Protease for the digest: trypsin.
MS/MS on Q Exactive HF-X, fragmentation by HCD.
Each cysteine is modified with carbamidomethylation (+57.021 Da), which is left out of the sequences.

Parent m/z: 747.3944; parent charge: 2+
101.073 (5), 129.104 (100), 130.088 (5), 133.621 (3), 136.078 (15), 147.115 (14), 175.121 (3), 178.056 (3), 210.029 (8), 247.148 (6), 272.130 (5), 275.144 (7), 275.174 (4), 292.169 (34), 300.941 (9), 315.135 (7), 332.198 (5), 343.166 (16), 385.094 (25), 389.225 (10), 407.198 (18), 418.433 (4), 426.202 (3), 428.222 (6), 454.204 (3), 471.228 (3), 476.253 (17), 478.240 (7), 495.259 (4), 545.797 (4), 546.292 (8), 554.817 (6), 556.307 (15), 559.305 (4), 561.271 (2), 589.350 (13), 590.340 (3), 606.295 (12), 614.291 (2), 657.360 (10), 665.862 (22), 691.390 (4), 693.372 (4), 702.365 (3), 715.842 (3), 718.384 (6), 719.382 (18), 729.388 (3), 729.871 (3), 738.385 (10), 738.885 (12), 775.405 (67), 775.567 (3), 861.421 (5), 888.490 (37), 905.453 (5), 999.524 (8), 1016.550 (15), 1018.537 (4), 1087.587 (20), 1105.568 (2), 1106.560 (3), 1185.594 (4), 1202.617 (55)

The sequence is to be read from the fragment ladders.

From precursor m/z 747.3944 and charge 2+, the neutral mass comes to 1492.774 Da.

The y series goes from the C-terminus, and its starting value is water plus a proton (19.018):
y1 147.115: +128.097 = K
y2 275.174: +128.059 = Q
y3 332.198: +57.024 = G
y5 476.253: +144.055 = a gap, perhaps G + S
y7 718.384: +242.131 = a gap, perhaps E + L/I, or K + N
y8 775.405: +57.021 = G
y9 888.490: +113.085 = L/I
y10 1016.550: +128.060 = Q
y11 1087.587: +71.037 = A
y12 1202.617: +115.030 = D
What remains between the final y ion and the whole peptide (MH+)? 291.16 = a gap, perhaps K + Y

b ladder, starting at 1.007 for a proton, read from the N-terminus:
b2 292.169: +291.162 = a gap, perhaps K + Y
b3 407.198: +115.029 = D
b4 478.240: +71.042 = A
b5 606.295: +128.055 = Q
b6 719.382: +113.087 = L/I
b? 905.453: +186.071 = a gap, perhaps W, or A + D, or E + G
b? 1018.537: +113.084 = L/I
b? 1105.568: +87.031 = S

The complement of y 718.384 lies 129.05 from b 905.453: E
The complement of y 332.198 lies 57.02 from b 1105.568: G

The steps fix [291.162]DAQLGELSGGQK, where a mass stands for residues that they leave open. Each L may be isoleucine.

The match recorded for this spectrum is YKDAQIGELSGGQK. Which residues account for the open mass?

291.162 Da is YK, whose residues add up to 291.158.
Total: 1492.752 Da calculated, 1492.774 Da from the precursor.

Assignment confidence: confident, 99%
Assignments: imm(Q) 101.073; y1-H2O 129.104; y1-NH3 130.088; imm(Y) 136.078; y1 147.115; b2-NH3 275.144; y2 275.174; b2 292.169; int. DAQ 315.135; y3 332.198; b3 407.198; int. DAQI 428.222; y5 476.253; b4 478.240; b5 606.295; y13++ 665.862; a6 691.390; y7 718.384; b6 719.382; parent-H2O++ 738.385; parent-NH3++ 738.885; y8 775.405; y9 888.490; b8 905.453; y10-NH3 999.524; y10 1016.550; b9 1018.537; y11 1087.587; b10 1105.568; y12-NH3 1185.594; y12 1202.617